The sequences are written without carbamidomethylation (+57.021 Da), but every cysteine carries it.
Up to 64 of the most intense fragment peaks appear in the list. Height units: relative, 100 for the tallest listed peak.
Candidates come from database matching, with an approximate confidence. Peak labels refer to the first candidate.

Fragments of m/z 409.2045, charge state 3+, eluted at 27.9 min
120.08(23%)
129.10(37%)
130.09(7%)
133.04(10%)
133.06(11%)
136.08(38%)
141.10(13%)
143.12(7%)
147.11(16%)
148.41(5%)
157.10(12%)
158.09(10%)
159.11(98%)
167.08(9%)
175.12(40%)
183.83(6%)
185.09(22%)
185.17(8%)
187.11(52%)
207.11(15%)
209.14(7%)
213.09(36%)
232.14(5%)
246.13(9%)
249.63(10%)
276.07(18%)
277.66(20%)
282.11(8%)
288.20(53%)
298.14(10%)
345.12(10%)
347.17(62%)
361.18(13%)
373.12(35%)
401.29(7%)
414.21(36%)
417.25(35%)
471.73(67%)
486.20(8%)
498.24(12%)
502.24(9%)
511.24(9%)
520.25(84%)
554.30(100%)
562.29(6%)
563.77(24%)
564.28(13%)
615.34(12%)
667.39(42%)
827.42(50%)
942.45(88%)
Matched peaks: 554.30 [y4], 159.11 [a2], 942.45 [y7], 520.25 [y8++], 471.73 [y7++], 347.17 [y8+++], 288.20 [y2], 187.11 [b2], 827.42 [y6], 667.39 [y5], 175.12 [y1], 213.09 [internal-PD], 414.21 [y6++], 417.25 [y3], 373.12 [internal-PDC], 563.77 [y9++], 185.09 [internal-SP], 277.66 [y4++], 276.07 [internal-DC], 157.10 [internal-SP-CO], 133.04 [Imm-C(cam)], 158.09 [y1-NH3], 167.08 [internal-SP-H2O], 486.20 [internal-PDCL]
Proposed sequence: VSPDCLHELR
Match probability: 99%
Modifications: only the fixed ones
Molecular formula: C51H84N16O17S
Calculated mass: 1224.5921 Da
Mass error: -0.4 ppm
Explained intensity: 76%
Bond coverage: 9 of 9
Observed mass: 1224.592 Da
Stretches of unproven order: none

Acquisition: Proteins were proteolysed with trypsin. Acquisition was done on Q Exactive HF.